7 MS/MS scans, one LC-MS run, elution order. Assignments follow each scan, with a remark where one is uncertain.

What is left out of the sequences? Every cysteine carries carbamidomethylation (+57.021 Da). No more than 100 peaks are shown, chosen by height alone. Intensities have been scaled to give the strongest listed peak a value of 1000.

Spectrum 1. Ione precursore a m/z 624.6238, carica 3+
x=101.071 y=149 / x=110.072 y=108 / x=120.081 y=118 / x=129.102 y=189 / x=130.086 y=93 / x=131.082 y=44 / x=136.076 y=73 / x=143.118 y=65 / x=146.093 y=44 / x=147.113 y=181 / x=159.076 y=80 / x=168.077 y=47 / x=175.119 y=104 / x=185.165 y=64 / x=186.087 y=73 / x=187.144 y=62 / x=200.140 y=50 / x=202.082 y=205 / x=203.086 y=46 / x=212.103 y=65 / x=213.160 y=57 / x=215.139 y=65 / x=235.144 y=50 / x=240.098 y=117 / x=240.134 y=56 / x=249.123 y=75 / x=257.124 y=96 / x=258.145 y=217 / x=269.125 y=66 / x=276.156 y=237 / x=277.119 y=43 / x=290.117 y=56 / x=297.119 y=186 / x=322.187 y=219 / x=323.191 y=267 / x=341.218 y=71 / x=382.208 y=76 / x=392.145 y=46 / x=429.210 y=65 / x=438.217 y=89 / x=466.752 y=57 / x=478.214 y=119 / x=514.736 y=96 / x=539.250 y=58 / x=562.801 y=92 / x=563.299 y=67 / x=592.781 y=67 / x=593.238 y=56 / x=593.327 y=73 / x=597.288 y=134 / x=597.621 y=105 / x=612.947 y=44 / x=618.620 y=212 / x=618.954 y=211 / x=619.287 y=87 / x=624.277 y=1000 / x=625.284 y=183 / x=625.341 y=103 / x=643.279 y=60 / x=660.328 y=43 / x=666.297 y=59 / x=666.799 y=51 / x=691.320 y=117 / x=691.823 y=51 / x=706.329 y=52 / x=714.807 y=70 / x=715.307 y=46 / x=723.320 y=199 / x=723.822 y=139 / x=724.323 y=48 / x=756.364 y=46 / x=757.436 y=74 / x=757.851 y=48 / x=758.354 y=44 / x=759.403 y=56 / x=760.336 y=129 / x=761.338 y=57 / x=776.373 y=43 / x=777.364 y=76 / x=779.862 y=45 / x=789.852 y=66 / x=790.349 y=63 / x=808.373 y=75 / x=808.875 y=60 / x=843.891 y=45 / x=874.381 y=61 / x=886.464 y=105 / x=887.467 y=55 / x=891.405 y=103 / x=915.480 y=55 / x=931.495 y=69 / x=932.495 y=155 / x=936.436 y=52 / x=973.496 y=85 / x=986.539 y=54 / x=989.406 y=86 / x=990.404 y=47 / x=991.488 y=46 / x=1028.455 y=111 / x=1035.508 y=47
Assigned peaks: y1+ at 147.11; y2+ at 276.16; y4+ at 478.21; y5+ at 593.24; y6+ at 706.33; y7+ at 777.36; y8+ at 891.41; y9++ at 514.74; y11++ at 592.78; y12++ at 666.30; y13++ at 723.32; y14++ at 779.86; y15++ at 808.37; y16++ at 843.89; b2+ at 186.09; b3+ at 257.12; y1-H2O+ at 129.10; y1-NH3+ at 130.09; y2-H2O+ at 258.15; y7-NH3+ at 760.34; y8-NH3+ at 874.38; y13-CH4SO++ at 691.32; y13-NH3++ at 714.81; y15-CH4SO++ at 776.37; b2-H2O+ at 168.08; b3-NH3+ at 240.10; b11-H2O++ at 539.25; b16-H2O++ at 789.85; a1+ at 101.07; prec-H2O+++ at 618.62; prec++ at 936.44; imm H at 110.07; prec-H2O+++ iso1 at 618.95; prec-H2O+++ iso2 at 619.29; y12++ iso1 at 666.80; y13-CH4SO++ iso1 at 691.82; y13-NH3++ iso1 at 715.31; y13++ iso1 at 723.82; y13++ iso2 at 724.32; y7-NH3+ iso1 at 761.34; b16-H2O++ iso1 at 790.35; y15++ iso1 at 808.88
ID: QGAGLNM[Oxidation]GVHNALDSDEK [secure, 99%]
Elemental formula: C75H122N24O30S
Monoisotopic mass: 1870.8479 Da
Error: +0.9 ppm
Intensity explained: 42%
Protein's organism: Mus musculus

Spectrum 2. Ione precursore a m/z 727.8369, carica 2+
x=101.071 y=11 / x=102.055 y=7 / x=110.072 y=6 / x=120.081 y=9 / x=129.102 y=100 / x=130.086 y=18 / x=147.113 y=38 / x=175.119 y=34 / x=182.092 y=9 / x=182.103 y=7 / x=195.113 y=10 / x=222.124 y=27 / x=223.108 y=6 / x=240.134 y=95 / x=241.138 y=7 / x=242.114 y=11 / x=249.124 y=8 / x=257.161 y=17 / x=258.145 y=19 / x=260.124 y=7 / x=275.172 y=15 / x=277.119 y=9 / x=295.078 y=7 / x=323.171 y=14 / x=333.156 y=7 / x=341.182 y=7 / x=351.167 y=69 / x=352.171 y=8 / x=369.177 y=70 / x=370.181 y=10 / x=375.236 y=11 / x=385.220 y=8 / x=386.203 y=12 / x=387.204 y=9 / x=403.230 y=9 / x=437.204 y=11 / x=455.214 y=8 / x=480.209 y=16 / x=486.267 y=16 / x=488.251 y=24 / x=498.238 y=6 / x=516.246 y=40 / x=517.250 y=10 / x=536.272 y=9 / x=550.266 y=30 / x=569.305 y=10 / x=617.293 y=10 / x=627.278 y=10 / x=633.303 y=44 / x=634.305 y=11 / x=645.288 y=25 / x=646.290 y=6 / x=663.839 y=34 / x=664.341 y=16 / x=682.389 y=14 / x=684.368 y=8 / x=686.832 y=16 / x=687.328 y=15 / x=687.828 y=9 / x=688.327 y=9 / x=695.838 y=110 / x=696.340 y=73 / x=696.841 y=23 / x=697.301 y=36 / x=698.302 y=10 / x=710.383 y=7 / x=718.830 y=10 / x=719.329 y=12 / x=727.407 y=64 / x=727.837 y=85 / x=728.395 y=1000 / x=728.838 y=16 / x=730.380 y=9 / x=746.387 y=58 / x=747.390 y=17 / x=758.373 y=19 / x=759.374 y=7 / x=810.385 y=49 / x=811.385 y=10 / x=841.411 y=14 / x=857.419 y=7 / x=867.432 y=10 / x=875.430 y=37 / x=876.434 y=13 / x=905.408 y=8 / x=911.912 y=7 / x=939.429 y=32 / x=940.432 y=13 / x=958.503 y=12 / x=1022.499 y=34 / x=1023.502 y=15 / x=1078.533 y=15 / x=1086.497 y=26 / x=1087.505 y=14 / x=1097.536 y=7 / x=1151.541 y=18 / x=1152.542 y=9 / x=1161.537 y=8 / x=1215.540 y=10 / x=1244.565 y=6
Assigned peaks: y1+ at 147.11; y2+ at 275.17; y3+ at 403.23; y4+ at 550.27; y5+ at 697.30; y6+ at 810.39; y7+ at 939.43; y8+ at 1086.50; y9+ at 1215.54; b2+ at 240.13; b3+ at 369.18; b4+ at 516.25; b5+ at 645.29; b6+ at 758.37; b7+ at 905.41; y1-H2O+ at 129.10; y1-NH3+ at 130.09; y2-H2O+ at 257.16; y2-NH3+ at 258.15; y3-H2O+ at 385.22; y3-NH3+ at 386.20; y4-CH4SO+ at 486.27; y5-CH4SO+ at 633.30; y6-CH4SO+ at 746.39; y7-CH4SO+ at 875.43; y8-CH4SO+ at 1022.50; y9-CH4SO+ at 1151.54; b2-H2O+ at 222.12; b2-NH3+ at 223.11; b3-H2O+ at 351.17; b4-H2O+ at 498.24; b5-H2O+ at 627.28; b7-CH4SO+ at 841.41; b10-CH4SO+ at 1244.57; a3+ at 341.18; a4+ at 488.25; a5+ at 617.29; a6+ at 730.38; prec-CH4SO++ at 695.84; prec-H2O++ at 718.83; prec-NH3++ at 719.33; prec++ at 727.84; internal EF-CO at 249.12; internal EF at 277.12; internal M[Oxidation]M[Oxidation] at 295.08; imm Q at 101.07; imm E at 102.06; imm F at 120.08; b2+ iso1 at 241.14; b3-H2O+ iso1 at 352.17; b3+ iso1 at 370.18; b4+ iso1 at 517.25; y5-CH4SO+ iso1 at 634.31; b5+ iso1 at 646.29; prec-CH4SO++ iso1 at 696.34; prec-CH4SO++ iso2 at 696.84; y5+ iso1 at 698.30; y6-CH4SO+ iso1 at 747.39; b6+ iso1 at 759.37; y6+ iso1 at 811.39; y7-CH4SO+ iso1 at 876.43; y7+ iso1 at 940.43; y8-CH4SO+ iso1 at 1023.50; y8+ iso1 at 1087.51; y9-CH4SO+ iso1 at 1152.54
ID: [Gln->pyro-Glu]-QKEFELM[Oxidation]M[Oxidation]QQK [secure, 99%]
Elemental formula: C62H99N15O21S2
Monoisotopic mass: 1453.6581 Da
Error: +0.8 ppm
Intensity explained: 52%
Protein's organism: Mus musculus

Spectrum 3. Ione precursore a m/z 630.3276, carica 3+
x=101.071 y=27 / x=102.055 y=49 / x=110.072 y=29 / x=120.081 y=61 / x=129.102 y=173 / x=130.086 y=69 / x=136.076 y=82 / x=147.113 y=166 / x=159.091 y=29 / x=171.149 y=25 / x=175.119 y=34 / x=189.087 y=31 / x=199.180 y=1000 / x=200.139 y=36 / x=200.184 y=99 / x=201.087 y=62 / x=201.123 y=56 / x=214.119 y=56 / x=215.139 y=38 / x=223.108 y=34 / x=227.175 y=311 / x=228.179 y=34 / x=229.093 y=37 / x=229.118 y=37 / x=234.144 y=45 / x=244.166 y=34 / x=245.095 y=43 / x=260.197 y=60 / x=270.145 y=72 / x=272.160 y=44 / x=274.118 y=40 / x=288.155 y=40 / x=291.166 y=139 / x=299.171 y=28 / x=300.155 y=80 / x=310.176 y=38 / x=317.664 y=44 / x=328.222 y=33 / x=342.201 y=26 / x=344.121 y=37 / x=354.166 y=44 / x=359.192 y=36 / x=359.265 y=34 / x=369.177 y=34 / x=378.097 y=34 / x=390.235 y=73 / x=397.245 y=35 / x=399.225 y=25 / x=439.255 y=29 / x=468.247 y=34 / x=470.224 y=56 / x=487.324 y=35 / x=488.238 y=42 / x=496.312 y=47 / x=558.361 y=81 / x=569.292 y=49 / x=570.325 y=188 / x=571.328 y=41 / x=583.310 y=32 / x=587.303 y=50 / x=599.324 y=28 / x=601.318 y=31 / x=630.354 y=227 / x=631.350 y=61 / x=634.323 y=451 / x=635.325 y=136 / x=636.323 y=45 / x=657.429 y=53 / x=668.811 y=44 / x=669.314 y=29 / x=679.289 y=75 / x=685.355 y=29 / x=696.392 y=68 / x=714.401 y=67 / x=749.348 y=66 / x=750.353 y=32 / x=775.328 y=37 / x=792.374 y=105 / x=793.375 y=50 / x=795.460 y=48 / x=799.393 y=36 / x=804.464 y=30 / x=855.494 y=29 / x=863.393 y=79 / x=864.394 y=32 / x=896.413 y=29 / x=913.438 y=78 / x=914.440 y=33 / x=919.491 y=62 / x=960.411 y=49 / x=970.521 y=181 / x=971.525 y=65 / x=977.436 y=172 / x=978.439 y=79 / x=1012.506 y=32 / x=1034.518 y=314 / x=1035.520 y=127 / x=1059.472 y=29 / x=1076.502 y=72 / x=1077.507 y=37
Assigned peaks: y1+ at 147.11; y2+ at 234.14; y3+ at 291.17; y4+ at 390.24; y6+ at 634.32; y6++ at 317.66; y7+ at 749.35; y8+ at 863.39; y9+ at 977.44; y10+ at 1076.50; b2+ at 227.18; b3+ at 328.22; b7+ at 714.40; y1-H2O+ at 129.10; y1-NH3+ at 130.09; y6-CH4SO+ at 570.33; y7-CH4SO+ at 685.36; y8-CH4SO+ at 799.39; y9-CH4SO+ at 913.44; y9-NH3+ at 960.41; y10-CH4SO+ at 1012.51; y10-NH3+ at 1059.47; b4-H2O+ at 397.25; b5-H2O+ at 496.31; b7-H2O+ at 696.39; b8-H2O+ at 795.46; a2+ at 199.18; internal TS at 189.09; internal AE at 201.09; internal EV-CO at 201.12; internal VN at 214.12; internal IT at 215.14; internal NN at 229.09; internal EV at 229.12; internal PM[Oxidation] at 245.10; internal TSV-H2O at 270.15; internal TSV at 288.16; internal VAE at 300.16; internal NND at 344.12; internal TSVA at 359.19; internal VAEV at 399.23; imm E at 102.06; a2+ iso1 at 200.18; b2+ iso1 at 228.18; y6-CH4SO+ iso1 at 571.33; y6+ iso1 at 635.33; y6+ iso2 at 636.32; y7+ iso1 at 750.35; y8+ iso1 at 864.39; y9-CH4SO+ iso1 at 914.44; y9+ iso1 at 978.44; y10+ iso1 at 1077.51
ID: LITSVAEVVNNDPM[Oxidation]VGSK [secure, 99%]
Elemental formula: C80H137N21O29S
Monoisotopic mass: 1887.9612 Da
Error: -0.1 ppm
Intensity explained: 64%
Protein's organism: Mus musculus
Another precursor seems to contribute: LIDDM[Oxidation]VAQVLK, charge 2, m/z 630.85; its peaks: y2+ at 260.20; b3+ at 342.20; y3+ at 359.27; y4+ at 487.32; y5+ at 558.36; y6+ at 657.43; y7+ at 804.46; y8+ at 919.49; y9+ at 1034.52

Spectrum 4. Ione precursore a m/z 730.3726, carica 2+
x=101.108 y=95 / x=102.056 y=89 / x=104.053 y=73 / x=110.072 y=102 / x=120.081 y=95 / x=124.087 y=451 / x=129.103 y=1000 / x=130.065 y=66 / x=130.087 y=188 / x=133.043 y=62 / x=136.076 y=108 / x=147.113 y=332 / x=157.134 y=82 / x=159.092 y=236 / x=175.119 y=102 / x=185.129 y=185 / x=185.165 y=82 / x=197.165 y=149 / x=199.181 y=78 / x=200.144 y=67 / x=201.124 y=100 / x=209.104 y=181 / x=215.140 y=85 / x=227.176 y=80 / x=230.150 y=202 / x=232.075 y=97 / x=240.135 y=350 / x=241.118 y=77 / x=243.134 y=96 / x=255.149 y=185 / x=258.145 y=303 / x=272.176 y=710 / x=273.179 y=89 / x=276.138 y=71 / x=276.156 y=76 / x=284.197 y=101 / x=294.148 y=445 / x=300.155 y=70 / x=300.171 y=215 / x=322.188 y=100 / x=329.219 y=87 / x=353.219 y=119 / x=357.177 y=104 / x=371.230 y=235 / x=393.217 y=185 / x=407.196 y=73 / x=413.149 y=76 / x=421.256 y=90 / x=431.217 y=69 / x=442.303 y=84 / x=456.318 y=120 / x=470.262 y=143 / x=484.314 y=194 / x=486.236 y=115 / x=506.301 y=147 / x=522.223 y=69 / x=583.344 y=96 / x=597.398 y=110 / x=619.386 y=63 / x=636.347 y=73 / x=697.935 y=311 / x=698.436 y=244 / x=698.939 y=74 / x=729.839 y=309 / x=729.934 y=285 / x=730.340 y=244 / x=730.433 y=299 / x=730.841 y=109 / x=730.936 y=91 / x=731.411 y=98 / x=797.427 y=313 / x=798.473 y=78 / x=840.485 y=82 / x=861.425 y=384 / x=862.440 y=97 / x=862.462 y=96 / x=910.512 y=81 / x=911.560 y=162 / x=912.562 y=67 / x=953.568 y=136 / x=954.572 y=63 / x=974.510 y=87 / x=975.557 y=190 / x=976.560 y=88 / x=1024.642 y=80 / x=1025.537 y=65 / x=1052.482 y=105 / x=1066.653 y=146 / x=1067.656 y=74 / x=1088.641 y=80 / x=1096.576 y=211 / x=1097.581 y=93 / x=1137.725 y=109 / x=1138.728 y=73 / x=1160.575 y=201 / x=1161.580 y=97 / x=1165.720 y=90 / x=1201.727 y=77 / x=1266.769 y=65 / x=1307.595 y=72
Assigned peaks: y1+ at 175.12; y7+ at 861.43; y7++ at 431.22; y8+ at 974.51; y10+ at 1160.58; b2+ at 300.17; b4+ at 486.24; y7-CH4SO+ at 797.43; y8-CH4SO+ at 910.51; y9-CH4SO+ at 1025.54; y10-CH4SO+ at 1096.58; a2+ at 272.18; imm M at 104.05; imm W at 159.09; a2+ iso1 at 273.18; y10-CH4SO+ iso1 at 1097.58; y10+ iso1 at 1161.58
ID: WIADLPSM[Oxidation]QLNR [probable, 90%]
Elemental formula: C64H102N18O19S
Monoisotopic mass: 1458.7289 Da
Error: +1.2 ppm
Intensity explained: 21%
Protein's organism: Mus musculus
Another precursor seems to contribute: KELIINEILVM[Oxidation]K, charge 2, m/z 729.93; its peaks: y1+ at 147.11; b2+ at 258.15; y2+ at 294.15; b3+ at 371.23; y3+ at 393.22; b4+ at 484.31; y4+ at 506.30; b5+ at 597.40; y5+ at 619.39; b7+ at 840.49; b8+ at 953.57; y8+ at 975.56; b9+ at 1066.65; y9+ at 1088.64; b10+ at 1165.72; y10+ at 1201.73

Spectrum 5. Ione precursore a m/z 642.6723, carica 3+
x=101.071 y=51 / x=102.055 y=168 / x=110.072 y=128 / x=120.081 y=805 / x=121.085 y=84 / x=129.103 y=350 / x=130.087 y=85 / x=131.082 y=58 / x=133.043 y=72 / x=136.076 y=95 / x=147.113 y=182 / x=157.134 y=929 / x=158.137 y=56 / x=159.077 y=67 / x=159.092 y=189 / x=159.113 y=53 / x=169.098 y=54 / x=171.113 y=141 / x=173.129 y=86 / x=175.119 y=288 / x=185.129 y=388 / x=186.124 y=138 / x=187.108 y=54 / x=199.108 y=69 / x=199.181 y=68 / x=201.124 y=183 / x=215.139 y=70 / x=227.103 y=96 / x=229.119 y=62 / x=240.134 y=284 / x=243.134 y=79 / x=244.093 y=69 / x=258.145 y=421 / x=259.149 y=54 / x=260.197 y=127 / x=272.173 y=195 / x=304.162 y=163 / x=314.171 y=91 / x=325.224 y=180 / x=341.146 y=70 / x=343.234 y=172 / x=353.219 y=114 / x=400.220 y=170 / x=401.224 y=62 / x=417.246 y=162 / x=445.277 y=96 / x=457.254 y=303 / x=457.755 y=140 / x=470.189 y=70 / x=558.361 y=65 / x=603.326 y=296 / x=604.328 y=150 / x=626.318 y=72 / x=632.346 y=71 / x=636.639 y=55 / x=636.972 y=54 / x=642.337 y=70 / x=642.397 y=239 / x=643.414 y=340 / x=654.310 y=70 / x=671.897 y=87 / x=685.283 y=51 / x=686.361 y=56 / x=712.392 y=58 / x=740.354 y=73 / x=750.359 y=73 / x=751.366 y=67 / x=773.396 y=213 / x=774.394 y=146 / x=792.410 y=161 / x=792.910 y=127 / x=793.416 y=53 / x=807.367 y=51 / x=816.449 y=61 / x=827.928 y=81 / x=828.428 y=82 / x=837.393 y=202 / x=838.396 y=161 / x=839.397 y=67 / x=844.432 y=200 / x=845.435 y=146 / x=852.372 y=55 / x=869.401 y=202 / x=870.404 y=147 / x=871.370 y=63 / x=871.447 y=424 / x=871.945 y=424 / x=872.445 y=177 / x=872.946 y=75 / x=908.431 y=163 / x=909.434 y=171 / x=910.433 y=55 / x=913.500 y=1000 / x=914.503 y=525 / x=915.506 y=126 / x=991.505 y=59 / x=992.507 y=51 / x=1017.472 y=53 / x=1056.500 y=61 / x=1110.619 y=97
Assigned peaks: y1+ at 147.11; y2+ at 260.20; y9+ at 1110.62; y12++ at 712.39; y13++ at 792.41; y14++ at 827.93; y15++ at 871.45; b2+ at 185.13; y1-H2O+ at 129.10; y1-NH3+ at 130.09; a2+ at 157.13; internal AEL at 314.17; imm E at 102.06; imm H at 110.07; imm C(cam) at 133.04; a2+ iso1 at 158.14; y13++ iso1 at 792.91; y13++ iso2 at 793.42; y14++ iso1 at 828.43; y15++ iso1 at 871.95; y15++ iso2 at 872.45; y15++ iso3 at 872.95
ID: AISACAELHDLKEEVLK [secure, 99%]
Elemental formula: C83H140N22O28S
Monoisotopic mass: 1924.9928 Da
Error: +1.2 ppm
Intensity explained: 28%
Protein's organism: Mus musculus
Another precursor seems to contribute: LGSLPEEIGQLK, charge 2, m/z 642.36; its peaks: b2+ at 171.11; b3+ at 258.15; y4+ at 445.28; y5+ at 558.36; y7+ at 816.45; y8+ at 913.50

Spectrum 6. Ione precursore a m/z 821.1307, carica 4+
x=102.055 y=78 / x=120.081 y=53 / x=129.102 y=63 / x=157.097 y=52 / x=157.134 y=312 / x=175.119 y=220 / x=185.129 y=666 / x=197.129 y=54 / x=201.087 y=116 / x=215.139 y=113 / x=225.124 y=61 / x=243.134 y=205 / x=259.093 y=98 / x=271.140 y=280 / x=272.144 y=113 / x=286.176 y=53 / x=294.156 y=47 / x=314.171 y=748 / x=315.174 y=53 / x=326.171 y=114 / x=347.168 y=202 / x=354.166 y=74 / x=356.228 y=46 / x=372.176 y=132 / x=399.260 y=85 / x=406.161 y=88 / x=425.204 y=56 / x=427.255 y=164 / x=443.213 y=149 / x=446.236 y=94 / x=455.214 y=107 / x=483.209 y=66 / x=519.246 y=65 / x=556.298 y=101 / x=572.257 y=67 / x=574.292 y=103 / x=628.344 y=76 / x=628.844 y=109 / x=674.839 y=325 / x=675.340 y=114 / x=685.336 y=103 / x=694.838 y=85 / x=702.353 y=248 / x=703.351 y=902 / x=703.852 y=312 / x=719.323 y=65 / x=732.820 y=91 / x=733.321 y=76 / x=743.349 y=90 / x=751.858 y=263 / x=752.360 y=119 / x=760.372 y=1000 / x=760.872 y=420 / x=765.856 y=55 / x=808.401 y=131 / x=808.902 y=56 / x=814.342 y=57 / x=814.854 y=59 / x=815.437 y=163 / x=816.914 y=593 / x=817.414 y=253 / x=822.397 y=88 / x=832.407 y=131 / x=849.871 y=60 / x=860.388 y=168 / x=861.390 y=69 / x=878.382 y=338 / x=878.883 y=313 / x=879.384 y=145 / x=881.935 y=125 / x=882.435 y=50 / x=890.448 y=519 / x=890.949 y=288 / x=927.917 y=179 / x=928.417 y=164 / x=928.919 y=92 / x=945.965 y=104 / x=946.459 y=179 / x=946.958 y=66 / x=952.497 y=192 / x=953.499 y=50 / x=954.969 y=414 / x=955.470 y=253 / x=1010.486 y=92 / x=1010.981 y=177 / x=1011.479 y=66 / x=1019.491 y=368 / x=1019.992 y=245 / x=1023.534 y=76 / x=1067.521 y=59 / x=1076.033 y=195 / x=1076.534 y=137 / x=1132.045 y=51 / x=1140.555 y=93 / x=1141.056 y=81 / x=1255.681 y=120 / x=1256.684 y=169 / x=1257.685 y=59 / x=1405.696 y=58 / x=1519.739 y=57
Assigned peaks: y1+ at 175.12; y11++ at 732.82; y13++ at 849.87; y14++ at 878.38; y15++ at 927.92; b3+ at 294.16; b9+ at 860.39; imm E at 102.06; y11++ iso1 at 733.32; b9+ iso1 at 861.39; y14++ iso1 at 878.88; y14++ iso2 at 879.38; y15++ iso1 at 928.42; y15++ iso2 at 928.92
ID: HGVPDGPEAPLDELVGAYPNYNEEEEERR [probable, 90%]
Elemental formula: C141H209N39O52
Monoisotopic mass: 3280.4909 Da
Error: +0.9 ppm
Intensity explained: 12%
Protein's organism: Mus musculus

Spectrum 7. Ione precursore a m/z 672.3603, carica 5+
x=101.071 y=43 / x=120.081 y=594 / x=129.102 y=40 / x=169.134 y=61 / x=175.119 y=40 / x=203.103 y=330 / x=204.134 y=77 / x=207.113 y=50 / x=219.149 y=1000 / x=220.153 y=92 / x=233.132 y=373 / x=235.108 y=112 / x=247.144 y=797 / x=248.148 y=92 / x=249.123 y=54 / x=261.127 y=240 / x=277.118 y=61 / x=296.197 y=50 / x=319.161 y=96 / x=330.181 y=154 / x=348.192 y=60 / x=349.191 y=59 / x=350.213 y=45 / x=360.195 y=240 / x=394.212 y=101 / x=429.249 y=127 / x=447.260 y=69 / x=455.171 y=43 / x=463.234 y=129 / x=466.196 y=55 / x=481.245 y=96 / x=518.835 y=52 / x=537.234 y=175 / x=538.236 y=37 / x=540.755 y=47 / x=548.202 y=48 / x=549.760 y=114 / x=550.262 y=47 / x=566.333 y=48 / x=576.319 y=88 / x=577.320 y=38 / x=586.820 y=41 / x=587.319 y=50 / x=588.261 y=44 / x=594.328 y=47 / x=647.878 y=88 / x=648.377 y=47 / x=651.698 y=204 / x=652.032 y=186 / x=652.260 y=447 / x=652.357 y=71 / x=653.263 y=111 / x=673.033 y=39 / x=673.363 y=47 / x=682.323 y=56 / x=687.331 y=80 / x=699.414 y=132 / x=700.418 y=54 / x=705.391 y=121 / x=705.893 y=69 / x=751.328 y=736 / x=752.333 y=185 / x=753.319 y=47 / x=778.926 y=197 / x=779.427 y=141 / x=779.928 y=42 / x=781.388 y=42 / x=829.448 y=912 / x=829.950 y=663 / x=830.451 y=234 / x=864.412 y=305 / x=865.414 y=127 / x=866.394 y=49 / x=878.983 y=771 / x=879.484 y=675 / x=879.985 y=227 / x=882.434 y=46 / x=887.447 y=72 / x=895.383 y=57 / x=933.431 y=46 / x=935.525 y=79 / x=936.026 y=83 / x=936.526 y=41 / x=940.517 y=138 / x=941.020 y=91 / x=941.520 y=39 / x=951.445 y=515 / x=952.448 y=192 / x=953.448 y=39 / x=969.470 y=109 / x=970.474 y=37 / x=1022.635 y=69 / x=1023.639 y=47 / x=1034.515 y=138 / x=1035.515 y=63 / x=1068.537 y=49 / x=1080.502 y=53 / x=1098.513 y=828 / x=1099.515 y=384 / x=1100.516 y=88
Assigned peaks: y1+ at 175.12; y6+ at 699.41; y6++ at 350.21; y9+ at 1022.64; a1+ at 101.07; y6+ iso1 at 700.42; y9+ iso1 at 1023.64
ID: QAALGVM[Oxidation]QM[Oxidation]VEDTLIEHAHTKPLLPSQLVR [uncertain, 60%] / something unlisted [uncertain, 40%]
Another precursor seems to contribute: EFVSTVMEQFK, charge 2, m/z 672.83; its peaks: b2+ at 277.12; y5+ at 682.32; y6+ at 781.39; y7+ at 882.43; y8+ at 969.47; y9+ at 1068.54

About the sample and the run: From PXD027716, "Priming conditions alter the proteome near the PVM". organism=Mus musculus. Experimental condition: strain: T. gondii ME49 expressing GFP and luciferase; material: bone marrow-derived dendritic cells; treatment: Toxoplasma gondii infection; time: 2 h post-infection. Digestion enzyme: trypsin. These are HCD spectra acquired on Q Exactive HF.